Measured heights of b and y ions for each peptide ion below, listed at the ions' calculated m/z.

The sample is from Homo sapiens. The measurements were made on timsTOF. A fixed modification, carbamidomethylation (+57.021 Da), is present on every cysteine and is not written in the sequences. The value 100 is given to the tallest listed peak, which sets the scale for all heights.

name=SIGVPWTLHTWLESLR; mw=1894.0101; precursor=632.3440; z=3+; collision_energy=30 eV
m/z (Th)	relative abundance	annotation
258.14	37	b(3)
375.24	59	y(3)
454.27	44	b(5)
521.28	66	y(8)++
617.36	28	y(5)
628.34	41	y(10)++
721.38	43	y(11)++
760.90	31	b(13)++
769.91	100	y(12)++
803.44	38	y(6)
847.95	89	y(14)++
904.49	27	y(7)
904.50	61	y(15)++
1041.55	48	y(8)
1255.68	20	y(10)
1278.66	53	b(11)
//

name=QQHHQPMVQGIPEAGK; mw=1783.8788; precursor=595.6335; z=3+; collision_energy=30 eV
m/z (Th)	relative abundance	annotation
204.13	27	y(2)
275.17	35	y(3)
330.15	46	b(5)++
378.68	51	b(6)++
394.18	20	b(3)
404.21	22	y(4)
444.20	100	b(7)++
449.75	53	y(9)++
493.73	52	b(8)++
501.27	67	y(5)
515.27	37	y(10)++
531.24	29	b(4)
557.76	38	b(9)++
563.80	55	y(11)++
586.27	68	b(10)++
614.35	15	y(6)
642.82	46	b(11)++
659.30	21	b(5)
671.37	18	y(7)
696.36	30	y(13)++
764.89	64	y(14)++
799.43	38	y(8)
819.89	21	b(15)++
887.39	40	b(7)
898.50	34	y(9)
986.46	16	b(8)
1029.54	24	y(10)
1126.59	17	y(11)
1171.54	17	b(10)
1284.63	31	b(11)
//

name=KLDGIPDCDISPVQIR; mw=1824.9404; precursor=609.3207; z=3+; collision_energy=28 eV
m/z (Th)	relative abundance	annotation
416.26	69	y(3)
507.73	81	b(9)++
515.33	36	y(4)
527.32	62	b(5)
607.79	97	b(11)++
612.38	100	y(5)
650.32	51	y(11)++
699.41	87	y(6)
739.40	40	b(7)
812.50	58	y(7)
927.53	33	y(8)
1014.46	29	b(9)
1087.56	24	y(9)
1127.54	35	b(10)
1214.57	34	b(11)
1412.72	53	y(12)
//

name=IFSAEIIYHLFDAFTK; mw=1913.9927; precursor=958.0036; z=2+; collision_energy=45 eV
m/z (Th)	relative abundance	annotation
348.19	96	b(3)
395.23	100	y(3)
419.23	74	b(4)
548.27	91	b(5)
581.29	47	y(5)
661.36	37	b(6)
728.36	44	y(6)
841.45	91	y(7)
978.50	28	y(8)
1074.56	54	b(9)
1141.57	68	y(9)
1254.65	45	y(10)
//

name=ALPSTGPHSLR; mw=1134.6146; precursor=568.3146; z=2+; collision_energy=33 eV
m/z (Th)	relative abundance	annotation
375.24	37	y(3)
470.26	22	b(5)
512.29	41	y(4)
527.28	52	b(6)
609.35	75	y(5)
666.37	37	y(6)
767.42	63	y(7)
848.43	18	b(9)
854.45	48	y(8)
951.50	100	y(9)
//

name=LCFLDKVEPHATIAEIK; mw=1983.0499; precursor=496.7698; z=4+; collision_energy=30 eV
m/z (Th)	relative abundance	annotation
260.20	33	y(2)
274.12	24	b(2)
389.20	33	b(6)++
389.24	44	y(3)
421.19	26	b(3)
441.76	71	y(8)++
460.28	35	y(4)
490.28	100	y(9)++
503.26	35	b(8)++
551.78	29	b(9)++
573.36	29	y(5)
604.34	23	y(11)++
620.31	9	b(10)++
649.30	15	b(5)
655.83	41	b(11)++
668.39	16	y(12)++
674.41	78	y(6)
706.36	15	b(12)++
725.90	14	y(13)++
745.45	46	y(7)
777.40	32	b(6)
782.44	22	y(14)++
882.50	23	y(8)
979.56	20	y(9)
1102.56	11	b(9)
1108.60	39	y(10)
//

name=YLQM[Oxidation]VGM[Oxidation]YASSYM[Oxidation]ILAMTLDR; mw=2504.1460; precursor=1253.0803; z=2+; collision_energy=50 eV
m/z (Th)	relative abundance	annotation
290.15	46	y(2)
403.23	79	y(3)
635.32	99	y(5)
706.36	84	y(6)
819.44	34	y(7)
932.52	100	y(8)
1416.69	87	y(12)
//

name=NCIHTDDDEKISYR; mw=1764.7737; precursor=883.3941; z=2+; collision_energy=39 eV
m/z (Th)	relative abundance	annotation
275.08	85	b(2)
388.16	35	b(3)
525.22	58	b(4)
741.30	21	b(6)
795.44	49	y(6)
856.33	100	b(7)
910.46	29	y(7)
1025.49	77	y(8)
1140.52	50	y(9)
1241.56	57	y(10)
1341.57	19	b(11)
1378.62	45	y(11)
//

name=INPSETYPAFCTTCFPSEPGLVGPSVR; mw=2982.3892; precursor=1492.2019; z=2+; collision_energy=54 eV
m/z (Th)	relative abundance	annotation
458.27	25	y(4)
515.29	62	y(5)
541.26	34	b(5)
805.37	100	b(7)
881.52	77	y(9)
973.46	54	b(9)
1120.53	43	b(10)
1341.72	32	y(13)
//

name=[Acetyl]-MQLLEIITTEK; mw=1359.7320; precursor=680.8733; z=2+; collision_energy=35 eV
m/z (Th)	relative abundance	annotation
302.12	56	b(2)
377.20	34	y(3)
415.20	33	b(3)
478.25	31	y(4)
528.29	50	b(4)
591.33	32	y(5)
657.33	39	b(5)
704.42	71	y(6)
770.41	38	b(6)
833.46	21	y(7)
883.50	22	b(7)
946.55	100	y(8)
984.54	24	b(8)
1059.63	60	y(9)
1187.69	28	y(10)
//

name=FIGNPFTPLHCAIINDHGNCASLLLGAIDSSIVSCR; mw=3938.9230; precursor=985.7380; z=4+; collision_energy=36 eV
m/z (Th)	relative abundance	annotation
335.15	55	y(2)
422.18	54	y(3)
432.22	52	b(4)
518.76	63	y(9)++
521.25	70	y(4)
554.28	45	y(10)++
582.79	51	y(11)++
634.33	87	y(5)
639.33	34	y(12)++
695.87	22	y(13)++
721.37	37	y(6)
777.39	50	b(7)
808.40	41	y(7)
874.45	75	b(8)
923.43	75	y(8)
987.53	60	b(9)
1036.51	100	y(9)
1107.55	32	y(10)
1164.57	47	y(11)
1219.06	36	b(22)++
1275.60	22	b(23)++
1277.65	26	y(12)
1332.15	53	b(24)++
1388.69	35	b(25)++
1390.74	36	y(13)
1452.72	56	b(27)++
//